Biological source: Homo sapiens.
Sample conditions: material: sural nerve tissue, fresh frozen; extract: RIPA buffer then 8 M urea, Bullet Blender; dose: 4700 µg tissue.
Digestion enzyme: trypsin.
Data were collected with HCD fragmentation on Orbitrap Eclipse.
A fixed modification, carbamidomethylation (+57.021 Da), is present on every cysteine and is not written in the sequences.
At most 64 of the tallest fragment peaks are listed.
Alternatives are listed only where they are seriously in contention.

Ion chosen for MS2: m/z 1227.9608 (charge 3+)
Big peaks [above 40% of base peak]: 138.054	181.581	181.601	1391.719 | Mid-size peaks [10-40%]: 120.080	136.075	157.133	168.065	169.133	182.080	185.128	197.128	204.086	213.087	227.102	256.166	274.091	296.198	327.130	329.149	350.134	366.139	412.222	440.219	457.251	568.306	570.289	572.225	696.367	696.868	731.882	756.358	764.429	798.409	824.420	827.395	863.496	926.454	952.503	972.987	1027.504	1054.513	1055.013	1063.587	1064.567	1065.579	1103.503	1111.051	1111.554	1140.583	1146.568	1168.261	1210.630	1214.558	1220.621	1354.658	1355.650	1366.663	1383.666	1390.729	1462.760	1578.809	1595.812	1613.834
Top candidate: AIAANEADAVTLDAGLVYDAYLAPNNLKPVVAEFY
Chance of being right: 0.90
Alternative assignments: -
Mods: none; Theoretical neutral mass: 3680.8614 Da; Share of listed intensity explained: 32%; Bond coverage: 16 of 34; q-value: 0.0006; Protein: Serotransferrin (TF, P02787); Taxon: Homo sapiens; Precursor neutral mass: 3680.861 Da; Termini: one end was not made by the enzyme; Stretches of unproven order: A1-I2, A4-E6, A7-D8, D13-G15, L16-V17, Y18-A23, P24-N26, P29-E33
Labelled peaks:
- 182.080: y1
- 329.149: y2
- 824.420: y7
- 952.503: y8
- 1065.579: y9
- 1390.729: y12
- 185.128: b2
- 256.166: b3
- 570.289: b6
- 756.358: b8
- 827.395: b9
- 926.454: b10
- 1027.504: b11
- 1140.583: b12
- 1383.666: b15
- 1595.812: b17
- 1366.663: b15-NH3
- 1578.809: b17-NH3
- 157.133: a2
- 296.198: internal PVV
- 350.134: internal YDA
- 120.080: Imm-F
- 136.075: Imm-Y